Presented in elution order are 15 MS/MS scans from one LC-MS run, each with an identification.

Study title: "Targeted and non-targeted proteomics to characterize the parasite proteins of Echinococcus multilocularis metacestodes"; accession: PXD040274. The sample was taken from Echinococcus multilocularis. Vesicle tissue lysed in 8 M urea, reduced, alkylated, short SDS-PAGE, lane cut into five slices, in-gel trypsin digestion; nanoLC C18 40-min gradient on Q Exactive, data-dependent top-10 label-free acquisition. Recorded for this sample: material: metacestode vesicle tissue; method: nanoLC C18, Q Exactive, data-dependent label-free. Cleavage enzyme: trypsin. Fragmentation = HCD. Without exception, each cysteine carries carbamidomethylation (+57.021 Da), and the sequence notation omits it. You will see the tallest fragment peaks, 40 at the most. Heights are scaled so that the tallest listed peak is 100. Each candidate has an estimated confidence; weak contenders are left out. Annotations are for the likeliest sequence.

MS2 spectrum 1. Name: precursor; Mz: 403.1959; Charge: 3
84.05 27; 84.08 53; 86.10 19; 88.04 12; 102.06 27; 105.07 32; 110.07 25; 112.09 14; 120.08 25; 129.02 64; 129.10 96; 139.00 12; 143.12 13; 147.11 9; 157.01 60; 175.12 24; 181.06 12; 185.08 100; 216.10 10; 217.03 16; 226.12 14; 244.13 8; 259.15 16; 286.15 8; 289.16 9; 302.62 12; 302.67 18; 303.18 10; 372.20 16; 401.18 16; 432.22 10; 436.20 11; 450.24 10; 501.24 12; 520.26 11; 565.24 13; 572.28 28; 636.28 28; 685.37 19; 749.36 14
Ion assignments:
175.12: y1
289.16: y2
436.20: y3
565.24: y4
636.28: y5
749.36: y6
216.10: b2
372.20: y3-CH4SO
501.24: y4-CH4SO
572.28: y5-CH4SO
685.37: y6-CH4SO
84.05: imm. E-H2O
84.08: imm. K-NH3
86.10: imm. L/I
88.04: imm. D
102.06: imm. E
112.09: imm. R-NH3
Potential peptides:
  SQDKLAEM(ox)NR - 0.90
Modified residues: oxidation on M8

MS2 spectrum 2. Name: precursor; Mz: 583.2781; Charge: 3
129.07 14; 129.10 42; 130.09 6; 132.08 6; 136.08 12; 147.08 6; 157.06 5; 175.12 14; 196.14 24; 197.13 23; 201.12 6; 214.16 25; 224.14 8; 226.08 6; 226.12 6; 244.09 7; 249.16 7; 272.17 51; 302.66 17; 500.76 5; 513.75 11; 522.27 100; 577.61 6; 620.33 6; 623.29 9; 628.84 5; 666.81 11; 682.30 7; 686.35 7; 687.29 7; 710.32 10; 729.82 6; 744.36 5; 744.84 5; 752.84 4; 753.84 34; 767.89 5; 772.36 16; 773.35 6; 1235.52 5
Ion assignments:
175.12: y1
272.17: y2
522.27: y9^2
623.29: y11^2
666.81: y12^2
710.32: y13^2
753.84: y14^2
513.75: y9-NH3^2
744.84: y14-H2O^2
224.14: b2-H2O
687.29: b7-H2O
729.82: b14-H2O^2
214.16: a2
577.61: p-NH3^3
201.12: int IS
226.12: int PQ
Potential peptides:
  QISSSSDPQSSSREPR - 0.90
Modified residues: none

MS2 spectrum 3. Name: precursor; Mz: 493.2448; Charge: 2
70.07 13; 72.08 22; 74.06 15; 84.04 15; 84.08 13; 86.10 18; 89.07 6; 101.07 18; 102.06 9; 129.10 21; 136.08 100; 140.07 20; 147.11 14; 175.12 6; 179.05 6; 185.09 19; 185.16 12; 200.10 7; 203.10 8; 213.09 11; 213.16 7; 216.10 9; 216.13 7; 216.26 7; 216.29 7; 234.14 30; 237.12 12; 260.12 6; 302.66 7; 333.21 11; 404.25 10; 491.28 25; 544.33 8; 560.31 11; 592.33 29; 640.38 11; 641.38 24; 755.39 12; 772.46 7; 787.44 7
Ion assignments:
147.11: y1
234.14: y2
333.21: y3
404.25: y4
491.28: y5
592.33: y6
755.39: y7
129.10: y1-H2O
216.13: y2-H2O
213.09: b2-H2O
102.06: a1
203.10: a2
260.12: int TSA
72.08: imm. V
74.06: imm. T
84.04: imm. E-H2O
84.08: imm. K-NH3
136.08: imm. Y
Potential peptides:
  ETYTSAVSK - 0.99
Modified residues: none

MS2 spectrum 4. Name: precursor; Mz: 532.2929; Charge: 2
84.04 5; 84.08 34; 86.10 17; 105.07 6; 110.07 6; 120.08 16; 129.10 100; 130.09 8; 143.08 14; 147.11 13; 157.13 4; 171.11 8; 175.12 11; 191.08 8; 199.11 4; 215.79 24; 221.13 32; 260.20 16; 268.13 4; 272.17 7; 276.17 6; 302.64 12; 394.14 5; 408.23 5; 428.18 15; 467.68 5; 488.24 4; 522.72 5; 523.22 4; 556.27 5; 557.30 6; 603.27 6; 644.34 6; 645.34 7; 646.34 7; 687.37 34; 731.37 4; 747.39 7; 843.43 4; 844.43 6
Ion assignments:
147.11: y1
260.20: y2
687.37: y7
408.23: y8^2
129.10: y1-H2O
130.09: y1-NH3
221.13: a2
428.18: int PSAGD
84.08: imm. K-NH3
86.10: imm. L/I
120.08: imm. F
Potential peptides:
  TFKPSAGDLK - 0.90
Modified residues: none

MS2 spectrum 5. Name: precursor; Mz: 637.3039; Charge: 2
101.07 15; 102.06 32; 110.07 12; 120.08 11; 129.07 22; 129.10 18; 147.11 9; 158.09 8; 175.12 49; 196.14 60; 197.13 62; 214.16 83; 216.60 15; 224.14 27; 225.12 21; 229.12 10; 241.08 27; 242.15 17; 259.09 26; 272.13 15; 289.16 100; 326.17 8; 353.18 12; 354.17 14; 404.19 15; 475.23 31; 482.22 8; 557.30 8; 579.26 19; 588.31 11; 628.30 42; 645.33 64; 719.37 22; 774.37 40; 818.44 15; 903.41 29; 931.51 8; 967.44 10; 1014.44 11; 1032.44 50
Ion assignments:
175.12: y1
289.16: y2
404.19: y3
475.23: y4
588.31: y5
645.33: y6
774.37: y7
903.41: y8
242.15: b2
158.09: y1-NH3
272.13: y2-NH3
1014.44: y9-H2O
224.14: b2-H2O
225.12: b2-NH3
353.18: b3-H2O
354.17: b3-NH3
482.22: b4-H2O
967.44: b9-H2O
101.07: a1
214.16: a2
628.30: p-H2O^2
241.08: int EE-H2O
259.09: int EE
102.06: imm. E
Potential peptides:
  QIEEEGLADNR - 0.99
Modified residues: none

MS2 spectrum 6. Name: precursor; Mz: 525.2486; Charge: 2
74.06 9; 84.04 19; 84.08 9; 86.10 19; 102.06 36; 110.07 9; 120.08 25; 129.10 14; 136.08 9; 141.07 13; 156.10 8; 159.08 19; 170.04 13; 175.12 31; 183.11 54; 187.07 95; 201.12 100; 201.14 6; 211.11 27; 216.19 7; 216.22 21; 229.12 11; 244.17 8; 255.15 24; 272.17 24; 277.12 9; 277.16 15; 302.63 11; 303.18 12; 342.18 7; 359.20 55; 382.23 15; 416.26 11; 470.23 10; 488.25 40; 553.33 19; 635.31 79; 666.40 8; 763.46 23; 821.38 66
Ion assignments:
175.12: y1
272.17: y2
359.20: y3
488.25: y4
635.31: y5
821.38: y7
229.12: b2
255.15: y2-NH3
342.18: y3-NH3
470.23: y4-H2O
211.11: b2-H2O
102.06: a1
201.12: a2
277.12: int EF
84.04: imm. E-H2O
120.08: imm. F
Potential peptides:
  EVGEFESPR - 0.99
Modified residues: none
Probable co-eluting peptide: GETPLHLGAR [z=2] - b2 187.07, y3 303.18, y4 416.26, y6 666.40, y7 763.46

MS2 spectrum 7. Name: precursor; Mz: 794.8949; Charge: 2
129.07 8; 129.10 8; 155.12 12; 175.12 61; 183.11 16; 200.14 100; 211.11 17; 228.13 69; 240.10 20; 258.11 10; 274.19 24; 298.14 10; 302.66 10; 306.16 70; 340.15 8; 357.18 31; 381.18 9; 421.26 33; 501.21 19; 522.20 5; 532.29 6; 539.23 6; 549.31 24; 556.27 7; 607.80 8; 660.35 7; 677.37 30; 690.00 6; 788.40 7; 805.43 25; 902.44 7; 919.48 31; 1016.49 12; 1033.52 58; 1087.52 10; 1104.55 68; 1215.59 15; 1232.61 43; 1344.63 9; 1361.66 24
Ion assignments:
175.12: y1
274.19: y2
421.26: y3
549.31: y4
677.37: y5
805.43: y6
919.48: y7
1033.52: y8
1104.55: y9
1232.61: y10
1361.66: y11
228.13: b2
357.18: b3
556.27: b5
532.29: y4-NH3
660.35: y5-NH3
788.40: y6-NH3
902.44: y7-NH3
1016.49: y8-NH3
1087.52: y9-NH3
1215.59: y10-NH3
1344.63: y11-NH3
211.11: b2-NH3
340.15: b3-NH3
200.14: a2
240.10: int EQ-H2O
258.11: int EQ
Potential peptides:
  NLEQANNQQQFVR - 0.99
Modified residues: none

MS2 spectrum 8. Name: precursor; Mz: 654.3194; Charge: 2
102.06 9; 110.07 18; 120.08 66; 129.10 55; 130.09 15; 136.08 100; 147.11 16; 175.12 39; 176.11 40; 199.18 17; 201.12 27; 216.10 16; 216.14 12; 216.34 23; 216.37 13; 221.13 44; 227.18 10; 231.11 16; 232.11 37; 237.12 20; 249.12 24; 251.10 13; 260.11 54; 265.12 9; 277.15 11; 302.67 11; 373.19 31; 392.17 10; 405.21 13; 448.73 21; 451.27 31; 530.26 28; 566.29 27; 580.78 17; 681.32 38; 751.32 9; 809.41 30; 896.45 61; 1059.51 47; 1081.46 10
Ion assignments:
175.12: y1
392.17: y3
1081.46: y10
227.18: b2
199.18: a2
102.06: imm. E
Potential peptides:
  LLSSAEVTDCGR - 0.90
Modified residues: only the fixed ones

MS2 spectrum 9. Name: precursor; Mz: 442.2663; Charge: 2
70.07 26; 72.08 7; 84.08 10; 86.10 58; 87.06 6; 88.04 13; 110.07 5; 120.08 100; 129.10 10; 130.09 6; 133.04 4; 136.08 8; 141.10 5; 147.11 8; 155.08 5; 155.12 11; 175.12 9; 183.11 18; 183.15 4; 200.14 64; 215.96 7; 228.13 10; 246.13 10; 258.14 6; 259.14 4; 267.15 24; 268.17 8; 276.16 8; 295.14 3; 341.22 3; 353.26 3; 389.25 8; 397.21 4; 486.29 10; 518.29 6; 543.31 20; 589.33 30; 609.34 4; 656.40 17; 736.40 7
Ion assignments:
147.11: y1
276.16: y2
486.29: y4
543.31: y5
656.40: y6
228.13: b2
341.22: b3
129.10: y1-H2O
130.09: y1-NH3
258.14: y2-H2O
87.06: a1
200.14: a2
155.08: int GP
268.17: int LGP
397.21: int GPLE
70.07: imm. P
84.08: imm. K-NH3
86.10: imm. L/I
Potential peptides:
  NLLGPLEK - 0.99
Modified residues: none

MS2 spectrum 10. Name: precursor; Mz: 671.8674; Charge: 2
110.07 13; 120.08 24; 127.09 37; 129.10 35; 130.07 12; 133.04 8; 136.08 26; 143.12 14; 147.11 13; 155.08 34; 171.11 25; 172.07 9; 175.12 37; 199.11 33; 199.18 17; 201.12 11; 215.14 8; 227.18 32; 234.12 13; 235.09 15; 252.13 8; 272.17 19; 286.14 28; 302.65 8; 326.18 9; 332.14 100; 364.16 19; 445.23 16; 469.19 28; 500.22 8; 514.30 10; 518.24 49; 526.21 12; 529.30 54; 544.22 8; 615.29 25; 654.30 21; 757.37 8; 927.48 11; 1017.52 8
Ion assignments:
175.12: y1
529.30: y9^2
171.11: b2
286.14: b3
757.37: y6-NH3
927.48: y8-NH3
143.12: a2
Potential peptides:
  VADIGLAEWGRR - 0.90
Modified residues: none

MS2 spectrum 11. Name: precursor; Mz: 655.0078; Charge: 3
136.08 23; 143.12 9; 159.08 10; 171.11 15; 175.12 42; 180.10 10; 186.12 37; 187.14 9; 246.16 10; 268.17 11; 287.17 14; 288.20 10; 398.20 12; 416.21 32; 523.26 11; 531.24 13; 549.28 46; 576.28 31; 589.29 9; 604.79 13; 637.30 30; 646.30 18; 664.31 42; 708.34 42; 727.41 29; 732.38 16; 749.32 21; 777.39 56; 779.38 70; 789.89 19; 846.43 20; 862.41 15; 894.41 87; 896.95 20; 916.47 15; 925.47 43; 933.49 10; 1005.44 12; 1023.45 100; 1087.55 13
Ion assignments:
175.12: y1
288.20: y2
549.28: y4
664.31: y5
777.39: y6
933.49: y8
732.38: y12^2
789.89: y13^2
846.43: y14^2
896.95: y15^2
925.47: y16^2
171.11: b2
1087.55: b10
186.12: y3-H2O^2
646.30: y5-H2O
779.38: b14-NH3^2
143.12: a2
159.08: int GT
136.08: imm. Y
Potential peptides:
  LGTLDRPYNGVIDCTIR - 0.99
Modified residues: only the fixed ones

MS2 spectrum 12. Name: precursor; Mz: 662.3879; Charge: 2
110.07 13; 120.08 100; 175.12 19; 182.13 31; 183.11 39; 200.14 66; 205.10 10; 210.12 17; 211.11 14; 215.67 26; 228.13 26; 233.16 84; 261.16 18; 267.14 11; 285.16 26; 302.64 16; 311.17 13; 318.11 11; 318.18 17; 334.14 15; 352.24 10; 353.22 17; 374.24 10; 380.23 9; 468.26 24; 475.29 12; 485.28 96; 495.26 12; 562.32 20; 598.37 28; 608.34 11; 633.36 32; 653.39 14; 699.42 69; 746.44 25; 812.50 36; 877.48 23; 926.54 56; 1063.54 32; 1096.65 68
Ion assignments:
175.12: y1
485.28: y5
598.37: y6
699.42: y7
812.50: y8
926.54: y9
1096.65: y11
228.13: b2
285.16: b3
468.26: y5-NH3
210.12: b2-H2O
211.11: b2-NH3
267.14: b3-H2O
380.23: b4-H2O
495.26: b5-NH3
608.34: b6-NH3
200.14: a2
653.39: p-H2O^2
311.17: int PGGV
Potential peptides:
  QVGLNLTIPGGVR - 0.99
Modified residues: none

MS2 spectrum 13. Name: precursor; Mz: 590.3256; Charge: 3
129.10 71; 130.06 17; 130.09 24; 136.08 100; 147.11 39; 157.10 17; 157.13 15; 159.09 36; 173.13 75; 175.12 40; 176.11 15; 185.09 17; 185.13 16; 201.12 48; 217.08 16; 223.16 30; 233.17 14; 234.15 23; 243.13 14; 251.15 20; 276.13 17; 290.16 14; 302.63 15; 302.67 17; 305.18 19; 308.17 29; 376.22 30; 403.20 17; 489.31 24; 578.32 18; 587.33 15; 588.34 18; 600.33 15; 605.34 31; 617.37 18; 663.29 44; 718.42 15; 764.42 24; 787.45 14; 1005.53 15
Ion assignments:
147.11: y1
234.15: y2
305.18: y3
376.22: y4
489.31: y5
617.37: y6
764.42: y7
308.17: b3
605.34: b6
718.42: b7
1005.53: b10
129.10: y1-H2O
130.09: y1-NH3
600.33: y6-NH3
290.16: b3-H2O
587.33: b6-H2O
787.45: b8-H2O
Potential peptides:
  GLHPTVISEAFQLAASK - 0.99
Modified residues: none

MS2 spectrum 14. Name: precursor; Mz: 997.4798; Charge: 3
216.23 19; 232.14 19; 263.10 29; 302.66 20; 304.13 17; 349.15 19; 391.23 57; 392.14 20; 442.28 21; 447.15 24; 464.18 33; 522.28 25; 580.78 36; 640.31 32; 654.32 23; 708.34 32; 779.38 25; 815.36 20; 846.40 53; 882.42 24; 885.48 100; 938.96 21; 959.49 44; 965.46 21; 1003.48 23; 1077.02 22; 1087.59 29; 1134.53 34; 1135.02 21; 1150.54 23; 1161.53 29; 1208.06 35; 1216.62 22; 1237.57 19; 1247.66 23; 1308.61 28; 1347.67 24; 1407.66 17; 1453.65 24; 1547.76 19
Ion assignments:
391.23: y3
522.28: y4
708.34: y6
779.38: y7
965.46: y8
1150.54: y10
1237.57: y11
1453.65: y13
1161.53: b11-NH3
580.78: b11-H2O^2
1308.61: b12-NH3
654.32: b12-H2O^2
Potential peptides:
  QPTFGPNHIEGFVLSESGQWAGEMPFK - 0.90
Modified residues: none

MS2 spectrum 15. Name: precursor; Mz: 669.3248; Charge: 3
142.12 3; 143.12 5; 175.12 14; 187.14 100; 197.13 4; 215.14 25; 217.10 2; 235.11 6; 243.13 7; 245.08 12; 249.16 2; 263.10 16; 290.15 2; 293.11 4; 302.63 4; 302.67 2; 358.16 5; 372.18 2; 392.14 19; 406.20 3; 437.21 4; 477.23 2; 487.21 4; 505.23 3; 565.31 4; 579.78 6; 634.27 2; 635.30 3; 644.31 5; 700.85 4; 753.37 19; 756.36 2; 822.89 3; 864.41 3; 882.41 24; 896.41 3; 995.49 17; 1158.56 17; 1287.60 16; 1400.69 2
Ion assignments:
175.12: y1
290.15: y2
437.21: y3
565.31: y4
753.37: y6
882.41: y7
995.49: y8
1158.56: y9
579.78: y9^2
1287.60: y10
644.31: y10^2
1400.69: y11
700.85: y11^2
822.89: y13^2
896.41: y14^2
215.14: b2
477.23: b4
864.41: y7-H2O
635.30: y10-H2O^2
756.36: y12-H2O^2
197.13: b2-H2O
187.14: a2
235.11: int FD-CO
243.13: int EI
245.08: int DE
263.10: int FD
293.11: int EY
358.16: int DEI
372.18: int EIE
392.14: int FDE
406.20: int IEY
505.23: int LFDE
Potential peptides:
  TLFDEIEYIEGMKFDR - 0.99
Modified residues: none